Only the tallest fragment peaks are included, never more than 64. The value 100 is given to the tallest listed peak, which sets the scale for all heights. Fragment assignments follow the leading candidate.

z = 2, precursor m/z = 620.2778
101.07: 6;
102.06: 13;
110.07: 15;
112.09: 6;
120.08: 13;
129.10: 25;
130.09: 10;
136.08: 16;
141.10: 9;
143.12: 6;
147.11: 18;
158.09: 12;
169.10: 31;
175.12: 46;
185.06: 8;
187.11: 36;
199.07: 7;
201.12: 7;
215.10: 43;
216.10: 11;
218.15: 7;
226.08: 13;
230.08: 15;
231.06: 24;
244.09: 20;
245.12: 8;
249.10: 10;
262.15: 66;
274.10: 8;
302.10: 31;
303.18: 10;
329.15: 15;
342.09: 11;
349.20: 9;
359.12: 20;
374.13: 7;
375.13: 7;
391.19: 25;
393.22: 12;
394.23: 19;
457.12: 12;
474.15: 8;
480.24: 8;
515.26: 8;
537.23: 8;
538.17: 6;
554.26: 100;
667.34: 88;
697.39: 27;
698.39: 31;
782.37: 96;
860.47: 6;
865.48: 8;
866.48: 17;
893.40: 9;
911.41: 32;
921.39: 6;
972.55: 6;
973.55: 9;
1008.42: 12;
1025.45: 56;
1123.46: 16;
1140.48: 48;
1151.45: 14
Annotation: 102.06 is immonium E | 112.09 is immonium R-NH3 | 136.08 is immonium Y | 158.09 is y1-NH3 | 175.12 is y1 | 187.11 is a2 | 215.10 is b2 | 216.10 is internal NE-CO | 226.08 is internal NE-H2O | 230.08 is internal DN | 244.09 is internal NE | 245.12 is y2-NH3 | 262.15 is y2 | 329.15 is b3 | 359.12 is internal DNE | 391.19 is y3 | 474.15 is internal DNED | 537.23 is y4-NH3 | 554.26 is y4 | 667.34 is y5 | 782.37 is y6 | 893.40 is y7-H2O | 911.41 is y7 | 1008.42 is y8-NH3 | 1025.45 is y8 | 1123.46 is y9-NH3 | 1140.48 is y9
Potential peptides:
1) VDNEDIYESR, 0.99
Molecular formula: C51H78N14O22
Monoisotopic mass: 1238.5415 Da
Mass error: -0.4 ppm
From protein: Tyrosine-protein kinase FRK (FRK, P42685)
Organism: Homo sapiens
Precursor neutral mass: 1238.541 Da
Residues the ladder does not order: none

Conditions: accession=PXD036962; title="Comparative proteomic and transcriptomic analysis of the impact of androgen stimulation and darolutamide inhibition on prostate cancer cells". Material from Homo sapiens was analysed. The peptides come from proteins digested with trypsin. MS/MS on Q Exactive Plus, fragmentation by HCD.